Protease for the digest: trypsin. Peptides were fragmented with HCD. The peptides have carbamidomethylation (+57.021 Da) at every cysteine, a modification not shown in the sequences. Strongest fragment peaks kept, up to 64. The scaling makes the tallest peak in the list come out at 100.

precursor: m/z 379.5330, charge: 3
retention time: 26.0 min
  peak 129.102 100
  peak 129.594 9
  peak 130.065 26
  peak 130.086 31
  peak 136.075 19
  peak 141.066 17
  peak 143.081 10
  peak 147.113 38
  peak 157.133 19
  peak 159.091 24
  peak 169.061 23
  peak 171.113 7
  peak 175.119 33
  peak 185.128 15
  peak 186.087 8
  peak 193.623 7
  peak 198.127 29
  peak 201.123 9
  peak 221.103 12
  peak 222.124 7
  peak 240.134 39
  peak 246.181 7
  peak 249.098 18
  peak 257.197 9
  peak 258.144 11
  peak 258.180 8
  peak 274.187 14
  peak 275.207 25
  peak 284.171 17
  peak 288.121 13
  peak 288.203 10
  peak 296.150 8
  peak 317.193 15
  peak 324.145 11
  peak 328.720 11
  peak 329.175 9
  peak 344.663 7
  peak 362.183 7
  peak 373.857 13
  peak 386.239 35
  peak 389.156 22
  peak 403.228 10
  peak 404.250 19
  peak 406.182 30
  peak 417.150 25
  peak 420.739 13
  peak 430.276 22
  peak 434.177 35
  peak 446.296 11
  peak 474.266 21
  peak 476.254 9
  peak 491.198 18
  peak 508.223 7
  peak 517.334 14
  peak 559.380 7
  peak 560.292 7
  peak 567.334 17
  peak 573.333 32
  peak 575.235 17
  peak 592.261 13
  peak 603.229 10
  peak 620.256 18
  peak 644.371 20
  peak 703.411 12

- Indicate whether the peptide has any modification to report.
  Yes - cyclisation to pyroglutamate on the N-terminus.

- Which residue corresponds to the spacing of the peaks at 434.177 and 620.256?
  The gap comes to 186.079. The residue that fits is tryptophan (W), residue mass 186.079.

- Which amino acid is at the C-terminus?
  Lysine, symbol K.

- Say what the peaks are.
  y1 = 147.113, y2 = 275.207, y3 = 404.250, y4 = 517.334, y5 = 703.411, y6(2+) = 420.739, b2 = 169.061, b4 = 434.177, b5 = 620.256, y1-18 = 129.102, y1-17 = 130.086, y2-18 = 257.197, y2-17 = 258.180, y2-17(2+) = 129.594, y3-18 = 386.239, y3-18(2+) = 193.623, y7-17(2+) = 476.254, b4-17 = 417.150, b5-17 = 603.229, a2 = 141.066, a4 = 406.182, a5 = 592.261, p-17(3+) = 373.857, W immonium = 159.091

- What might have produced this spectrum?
  [Gln->pyro-Glu]-QGQHWLEKK
Estimated confidence: 0.99

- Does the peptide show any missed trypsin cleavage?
  Number missed: 1, directly after K8.

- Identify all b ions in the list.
  b2, b4 and b5.

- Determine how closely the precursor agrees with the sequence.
  The calculated m/z comes out at 379.5331, for an error of -0.2 ppm.

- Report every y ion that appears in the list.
  y1, y2, y3, y4, y5 and y6.